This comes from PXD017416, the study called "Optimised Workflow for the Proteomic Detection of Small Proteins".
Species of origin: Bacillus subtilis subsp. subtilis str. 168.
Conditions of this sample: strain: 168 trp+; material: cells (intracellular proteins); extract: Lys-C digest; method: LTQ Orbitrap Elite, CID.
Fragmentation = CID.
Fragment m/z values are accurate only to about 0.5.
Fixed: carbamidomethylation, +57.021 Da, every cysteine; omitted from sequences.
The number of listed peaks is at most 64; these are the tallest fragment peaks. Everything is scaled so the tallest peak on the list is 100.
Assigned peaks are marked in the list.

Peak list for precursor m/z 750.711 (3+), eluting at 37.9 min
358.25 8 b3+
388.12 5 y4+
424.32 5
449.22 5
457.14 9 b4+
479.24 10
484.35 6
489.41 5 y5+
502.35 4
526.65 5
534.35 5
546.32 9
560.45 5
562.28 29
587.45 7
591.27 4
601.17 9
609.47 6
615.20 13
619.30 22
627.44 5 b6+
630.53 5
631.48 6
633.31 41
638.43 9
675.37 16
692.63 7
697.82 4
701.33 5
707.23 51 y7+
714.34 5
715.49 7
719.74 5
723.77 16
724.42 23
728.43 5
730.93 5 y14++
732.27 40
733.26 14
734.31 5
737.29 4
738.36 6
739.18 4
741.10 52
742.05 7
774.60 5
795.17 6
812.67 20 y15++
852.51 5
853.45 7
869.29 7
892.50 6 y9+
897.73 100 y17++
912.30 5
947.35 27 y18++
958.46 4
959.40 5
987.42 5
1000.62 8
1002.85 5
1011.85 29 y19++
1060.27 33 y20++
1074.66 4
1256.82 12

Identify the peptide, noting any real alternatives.
MPEVGIYRSPEVNAFATGPSK
Confidence: firm, 99%

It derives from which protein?
Protease HtpX homolog (htpX, O31657), residues 109 to 129.